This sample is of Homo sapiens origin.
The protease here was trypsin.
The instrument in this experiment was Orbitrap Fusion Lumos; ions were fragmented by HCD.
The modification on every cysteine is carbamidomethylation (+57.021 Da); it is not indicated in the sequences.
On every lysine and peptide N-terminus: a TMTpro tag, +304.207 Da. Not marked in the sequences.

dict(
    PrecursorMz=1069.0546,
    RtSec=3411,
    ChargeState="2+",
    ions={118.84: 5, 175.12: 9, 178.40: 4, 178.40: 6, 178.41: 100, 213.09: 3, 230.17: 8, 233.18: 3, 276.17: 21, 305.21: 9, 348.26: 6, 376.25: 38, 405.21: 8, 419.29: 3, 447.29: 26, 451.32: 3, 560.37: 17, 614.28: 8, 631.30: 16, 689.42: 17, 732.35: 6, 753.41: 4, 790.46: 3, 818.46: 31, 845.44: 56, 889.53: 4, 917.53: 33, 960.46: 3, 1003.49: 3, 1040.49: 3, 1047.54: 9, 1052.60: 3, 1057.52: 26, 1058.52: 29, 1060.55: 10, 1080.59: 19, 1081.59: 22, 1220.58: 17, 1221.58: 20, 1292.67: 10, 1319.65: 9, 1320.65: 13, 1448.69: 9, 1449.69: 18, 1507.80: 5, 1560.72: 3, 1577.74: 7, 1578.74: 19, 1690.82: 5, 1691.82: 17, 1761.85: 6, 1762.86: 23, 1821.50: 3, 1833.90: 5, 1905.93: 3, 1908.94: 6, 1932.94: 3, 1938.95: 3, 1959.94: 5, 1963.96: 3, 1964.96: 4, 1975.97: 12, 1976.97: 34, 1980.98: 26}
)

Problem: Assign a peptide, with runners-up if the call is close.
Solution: {"AALEEVYPDLTPEETR": "confident"}

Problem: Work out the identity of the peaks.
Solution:
y1	175.12
int PD	213.09
y2	276.17
intact tag	305.21
a1	348.26
b1	376.25
y3	405.21
a2	419.29
b2	447.29
b3	560.37
y5-NH3	614.28
y5	631.30
b4	689.42
y6	732.35
a5	790.46
b5	818.46
y7	845.44
a6	889.53
b6	917.53
y8	960.46
y9-NH3	1040.49
a7	1052.60
y9	1057.52
y9 iso1	1058.52
b7	1080.59
b7 iso1	1081.59
y10	1220.58
y10 iso1	1221.58
b9	1292.67
y11	1319.65
y11 iso1	1320.65
y12	1448.69
y13	1577.74
y14	1690.82
y15	1761.85

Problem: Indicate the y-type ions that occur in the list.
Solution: y1, y2, y3, y5, y6, y7, y8, y9, y10, y11, y12, y13, y14 and y15.

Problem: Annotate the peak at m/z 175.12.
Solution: m/z 175.12 is identified as y1, representing the last residue (R), charge 1+.

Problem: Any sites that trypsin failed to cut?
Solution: Missed sites: 0.